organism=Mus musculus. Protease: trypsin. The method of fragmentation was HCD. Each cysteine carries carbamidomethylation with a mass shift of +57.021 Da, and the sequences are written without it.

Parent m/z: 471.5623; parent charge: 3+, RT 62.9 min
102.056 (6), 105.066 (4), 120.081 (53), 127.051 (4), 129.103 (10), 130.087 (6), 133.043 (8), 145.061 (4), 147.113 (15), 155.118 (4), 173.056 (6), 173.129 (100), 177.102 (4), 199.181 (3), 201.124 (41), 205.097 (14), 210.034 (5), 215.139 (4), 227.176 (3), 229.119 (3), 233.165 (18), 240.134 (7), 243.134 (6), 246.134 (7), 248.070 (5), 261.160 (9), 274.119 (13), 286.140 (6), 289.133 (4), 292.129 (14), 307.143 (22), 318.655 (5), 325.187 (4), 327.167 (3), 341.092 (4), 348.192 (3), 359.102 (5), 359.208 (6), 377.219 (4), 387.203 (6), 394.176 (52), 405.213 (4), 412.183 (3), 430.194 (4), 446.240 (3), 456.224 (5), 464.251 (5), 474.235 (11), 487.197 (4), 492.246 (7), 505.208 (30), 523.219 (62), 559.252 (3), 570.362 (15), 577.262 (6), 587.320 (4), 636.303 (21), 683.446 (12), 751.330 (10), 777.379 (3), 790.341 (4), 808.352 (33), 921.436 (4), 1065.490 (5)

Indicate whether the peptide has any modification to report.
No, nothing to report.

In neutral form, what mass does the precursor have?
Using (m/z − 1.00728) × 3, the mass is 1411.665 Da.

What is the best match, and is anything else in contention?
SLFGSIGDIESCK
Confidence: near certain, 99%

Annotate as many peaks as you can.
173.129 [a2]; 523.219 [y4]; 120.081 [immonium F]; 394.176 [y3]; 201.124 [b2]; 808.352 [y7]; 505.208 [y4-H2O]; 307.143 [y2]; 636.303 [y5]; 233.165 [internal-LF-CO]; 147.113 [y1]; 292.129 [internal-FGS]; 205.097 [internal-FG]; 274.119 [internal-FGS-H2O]; 474.235 [b5-H2O]; 751.330 [y6]; 129.103 [y1-H2O]; 261.160 [internal-LF]; 133.043 [immonium C(cam)]; 492.246 [b5]; 130.087 [y1-NH3]; 243.134 [internal-IE]; 102.056 [immonium E]; 173.056 [internal-GD]; 286.140 [internal-IGD]; 387.203 [b4-H2O]; 248.070 [internal-SC]; 464.251 [a5]; 1065.490 [y10]; 318.655 [y5^2]; 790.341 [y7-H2O]; 215.139 [internal-IE-CO]; 377.219 [a4]; 405.213 [b4]; 127.051 [internal-GS-H2O]; 921.436 [y8]; 177.102 [internal-FG-CO]; 587.320 [b6-H2O]; 145.061 [internal-GS]; 289.133 [y2-H2O]; 229.119 [internal-DI]; 348.192 [b3]; 777.379 [b8]

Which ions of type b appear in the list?
b2, b3, b4, b5 and b8.

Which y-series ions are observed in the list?
y1, y2, y3, y4, y5, y6, y7, y8 and y10.